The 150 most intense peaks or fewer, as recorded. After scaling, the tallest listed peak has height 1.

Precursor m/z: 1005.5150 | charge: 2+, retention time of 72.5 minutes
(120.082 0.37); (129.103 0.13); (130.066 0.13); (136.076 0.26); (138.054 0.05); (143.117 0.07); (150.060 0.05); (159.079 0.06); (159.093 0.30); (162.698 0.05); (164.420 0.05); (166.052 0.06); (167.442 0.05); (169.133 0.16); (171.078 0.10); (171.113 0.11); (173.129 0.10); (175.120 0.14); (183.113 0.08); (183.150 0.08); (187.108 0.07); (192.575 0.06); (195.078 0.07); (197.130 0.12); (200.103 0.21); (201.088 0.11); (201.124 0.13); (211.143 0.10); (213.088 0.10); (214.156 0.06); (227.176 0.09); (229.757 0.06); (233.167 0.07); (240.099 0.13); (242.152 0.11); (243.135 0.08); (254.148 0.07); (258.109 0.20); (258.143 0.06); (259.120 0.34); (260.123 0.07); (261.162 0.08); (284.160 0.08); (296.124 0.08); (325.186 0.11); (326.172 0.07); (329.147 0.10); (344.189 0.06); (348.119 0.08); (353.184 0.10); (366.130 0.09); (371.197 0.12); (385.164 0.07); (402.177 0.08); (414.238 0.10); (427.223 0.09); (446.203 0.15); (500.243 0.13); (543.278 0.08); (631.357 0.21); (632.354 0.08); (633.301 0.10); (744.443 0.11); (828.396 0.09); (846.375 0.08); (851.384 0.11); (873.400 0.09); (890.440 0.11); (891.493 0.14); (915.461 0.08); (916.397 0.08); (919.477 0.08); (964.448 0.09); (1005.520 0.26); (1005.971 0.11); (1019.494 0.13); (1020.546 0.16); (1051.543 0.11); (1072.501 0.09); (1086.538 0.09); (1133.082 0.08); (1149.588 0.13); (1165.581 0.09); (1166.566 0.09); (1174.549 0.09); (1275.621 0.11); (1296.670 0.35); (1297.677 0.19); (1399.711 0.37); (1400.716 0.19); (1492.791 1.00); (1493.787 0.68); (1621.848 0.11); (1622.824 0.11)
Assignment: TSSLEPVFEEFISQLQR
Estimated probability: 0.99
Elemental formula: C90H140N22O30; Monoisotopic mass: 2009.0106 Da; Precursor error: +2.4 ppm; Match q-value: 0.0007
Interpreted peaks: imm. F (120.082), b2-H2O (171.078), y1 (175.120), b3-H2O (258.109), internal EPV (326.172), b4-H2O (371.197), internal SLEP (427.223), b5-H2O (500.243), y5 (631.357), y6 (744.443), parent++ (1005.520), y8 (1020.546), y9 (1149.588), y10 (1296.670), y10 13C (1297.677), y12 (1492.791), y12 13C (1493.787), y13 (1621.848)

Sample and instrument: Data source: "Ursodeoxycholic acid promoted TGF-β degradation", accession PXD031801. The sample was taken from Mus musculus. Conditions of this sample: strain: HEK293T; material: immunoprecipitate from cells. Digestion: trypsin. Acquisition details: instrument Orbitrap Fusion Lumos, fragmentation HCD.